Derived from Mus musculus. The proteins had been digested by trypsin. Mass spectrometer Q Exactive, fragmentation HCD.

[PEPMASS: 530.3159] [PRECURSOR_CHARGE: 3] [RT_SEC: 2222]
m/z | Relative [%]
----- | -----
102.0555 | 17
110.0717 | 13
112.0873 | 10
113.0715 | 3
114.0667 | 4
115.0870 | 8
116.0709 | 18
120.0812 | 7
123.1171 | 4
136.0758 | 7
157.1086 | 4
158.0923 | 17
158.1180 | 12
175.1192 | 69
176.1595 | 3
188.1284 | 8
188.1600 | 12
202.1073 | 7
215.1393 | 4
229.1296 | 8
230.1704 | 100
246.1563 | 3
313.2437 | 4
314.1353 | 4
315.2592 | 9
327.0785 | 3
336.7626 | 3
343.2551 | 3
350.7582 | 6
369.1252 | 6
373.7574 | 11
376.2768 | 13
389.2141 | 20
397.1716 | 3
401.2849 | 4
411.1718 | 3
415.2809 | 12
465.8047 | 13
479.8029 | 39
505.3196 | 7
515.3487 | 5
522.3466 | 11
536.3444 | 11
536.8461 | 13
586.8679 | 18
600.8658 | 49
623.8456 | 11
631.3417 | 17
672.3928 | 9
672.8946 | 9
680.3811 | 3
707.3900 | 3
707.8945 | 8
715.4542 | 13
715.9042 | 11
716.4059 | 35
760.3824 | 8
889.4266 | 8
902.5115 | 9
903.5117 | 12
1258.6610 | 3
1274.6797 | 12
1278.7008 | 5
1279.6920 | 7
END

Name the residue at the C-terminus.
Arginine (R)

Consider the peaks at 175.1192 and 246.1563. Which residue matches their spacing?
The residue mass of alanine (A) is 71.0371, which matches the gap of 71.0371.

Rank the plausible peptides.
  (+229.16)-LK(+229.16)EELEE(+14.02)AR: good, 90%

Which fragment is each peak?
{"intact tag": 230.1704, "y1": 175.1192, "b6++": 600.8658, "b4++": 479.8029, "y3": 389.2141, "imm E": 102.0555, "y1-NH3": 158.0923, "y5": 631.3417, "b5++ 13C": 536.8461, "b3++": 415.2809, "b5++": 536.3444, "y8++": 623.8456, "imm R-NH3": 112.0873, "b7++ 13C": 672.8946, "b7++": 672.3928, "a1": 315.2592, "y7": 889.4266, "y2-NH3": 229.1296, "y6": 760.3824, "b2++": 350.7582, "y1-H2O": 157.1086, "b1": 343.2551, "y2": 246.1563}

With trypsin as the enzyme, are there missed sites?
1 found, after K2.

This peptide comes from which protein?
Eukaryotic translation initiation factor 4 gamma 1 (Eif4g1, Q6NZJ6), residues 884 to 892.

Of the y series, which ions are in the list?
y1, y2, y3, y5, y6, y7 and y8.

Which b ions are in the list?
b1, b2, b3, b4, b5, b6 and b7.